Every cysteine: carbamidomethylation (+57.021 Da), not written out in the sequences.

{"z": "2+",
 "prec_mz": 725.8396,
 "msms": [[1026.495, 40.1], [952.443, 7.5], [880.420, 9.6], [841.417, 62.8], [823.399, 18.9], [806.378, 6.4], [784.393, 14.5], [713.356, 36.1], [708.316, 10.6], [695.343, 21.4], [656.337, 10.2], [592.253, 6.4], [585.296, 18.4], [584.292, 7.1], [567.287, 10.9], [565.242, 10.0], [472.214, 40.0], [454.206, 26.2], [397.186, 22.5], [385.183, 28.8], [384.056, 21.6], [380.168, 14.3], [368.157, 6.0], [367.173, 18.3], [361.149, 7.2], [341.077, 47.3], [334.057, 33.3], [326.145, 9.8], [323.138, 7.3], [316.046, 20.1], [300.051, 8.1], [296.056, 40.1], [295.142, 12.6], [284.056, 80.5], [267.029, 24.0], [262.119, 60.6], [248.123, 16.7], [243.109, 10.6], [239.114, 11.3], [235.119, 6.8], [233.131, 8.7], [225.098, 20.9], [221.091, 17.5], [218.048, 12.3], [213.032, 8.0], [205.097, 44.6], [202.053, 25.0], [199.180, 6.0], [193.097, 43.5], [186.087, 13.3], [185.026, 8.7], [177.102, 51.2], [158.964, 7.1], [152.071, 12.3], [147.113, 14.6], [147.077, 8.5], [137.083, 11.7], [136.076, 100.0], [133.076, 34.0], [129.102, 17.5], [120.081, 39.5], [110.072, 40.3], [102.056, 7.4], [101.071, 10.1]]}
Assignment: GFGYGQGAGALSHTQ
Chance of being right: 99%
Could also be: none
Formula: C63H91N19O21
Calculated mass: 1449.6637 Da
Error: +0.7 ppm
Explained intensity: 61%
Backbone bonds with an ion: 12 of 14
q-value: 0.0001
Protein match: Cysteine and glycine-rich protein 1a isoform X1 (csrp1a, A0AC58IJ49)
Position in protein: 178-192
Taxon: Danio rerio
Annotated peaks: 147.077 y(1), 248.123 y(2), 385.183 y(3), 472.214 y(4), 585.296 y(5), 656.337 y(6), 713.356 y(7), 784.393 y(8), 841.417 y(9), 1026.495 y(11), 205.097 b(2), 262.119 b(3), 367.173 y(3)-H2O, 368.157 y(3)-NH3, 454.206 y(4)-H2O, 567.287 y(5)-H2O, 695.343 y(7)-H2O, 823.399 y(9)-H2O, 952.443 y(10)-NH3, 592.253 b(6)-H2O, 177.102 a(2), 186.087 int GQ, 193.097 int GY-CO, 221.091 int GY, 225.098 int SH, 239.114 int HT, 243.109 int GQG, 326.145 int SHT, 101.071 immonium Q, 110.072 immonium H, 120.081 immonium F, 136.076 immonium Y

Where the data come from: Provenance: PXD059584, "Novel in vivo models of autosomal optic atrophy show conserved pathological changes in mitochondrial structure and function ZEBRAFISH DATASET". The sample was sourced from Danio rerio. Conditions of this sample: material: larval heads. For digestion, trypsin was used. MS instrument: Q Exactive. The software merged each recognised isotope cluster into one peak at charge 1.